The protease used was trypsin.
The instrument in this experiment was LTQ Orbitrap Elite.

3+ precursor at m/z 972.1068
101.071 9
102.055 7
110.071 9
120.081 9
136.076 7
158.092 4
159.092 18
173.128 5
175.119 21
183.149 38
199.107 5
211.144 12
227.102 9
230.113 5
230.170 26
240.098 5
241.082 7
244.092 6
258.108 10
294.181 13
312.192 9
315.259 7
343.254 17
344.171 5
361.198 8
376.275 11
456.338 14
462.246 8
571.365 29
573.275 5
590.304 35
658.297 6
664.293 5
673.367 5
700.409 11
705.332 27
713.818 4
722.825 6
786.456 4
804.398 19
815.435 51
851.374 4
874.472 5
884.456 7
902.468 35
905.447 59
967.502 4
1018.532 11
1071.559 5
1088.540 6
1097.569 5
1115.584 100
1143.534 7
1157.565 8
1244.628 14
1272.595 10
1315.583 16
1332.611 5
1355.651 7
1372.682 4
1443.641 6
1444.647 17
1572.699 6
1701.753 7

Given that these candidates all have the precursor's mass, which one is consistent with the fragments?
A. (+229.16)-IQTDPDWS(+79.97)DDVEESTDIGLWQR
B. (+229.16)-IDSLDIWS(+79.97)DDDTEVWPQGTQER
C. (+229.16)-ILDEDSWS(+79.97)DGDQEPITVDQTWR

C, peptide (+229.16)-ILDEDSWS(+79.97)DGDQEPITVDQTWR. Count of matched b and y ions: 2 for A, 2 for B and 18 for C.

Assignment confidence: confident, 99%
Fragment annotation: 175.12: y1+ +R, 361.20: y2+ +W, 462.25: y3+ +T, 590.30: y4+ +Q, 705.33: y5+ +D, 804.40: y6+ +V, 905.45: y7+ +T, 1018.53: y8+ +I, 1115.58: y9+ +P, 1244.63: y10+ +E, 1372.68: y11+ +Q, 343.25: b1+ +(+229.16)-I, 456.34: b2+ +L, 571.37: b3+ +D, 700.41: b4+ +E, 815.44: b5+ +D, 902.47: b6+ +S, 1088.54: b7+ +W, 158.09: y1-NH3+, 344.17: y2-NH3+, 573.28: y4-NH3+, 1097.57: y9-H2O+, 1355.65: y11-NH3+, 884.46: b6-H2O+, 1157.57: b8-H3PO4+, 1272.60: b9-H3PO4+, 1444.65: b11-H3PO4+, 1572.70: b12-H3PO4+, 1701.75: b13-H3PO4+, 315.26: a1+, 874.47: a6+, 183.15: int. PI-CO, 199.11: int. EP-CO, 211.14: int. PI, 227.10: int. EP, 230.11: int. QT, 240.10: int. QE-H2O, 244.09: int. DQ, 258.11: int. QE, 294.18: int. PIT-H2O, 312.19: int. PIT, 101.07: immonium Q, 102.06: immonium E, 159.09: immonium W, 230.17: whole tag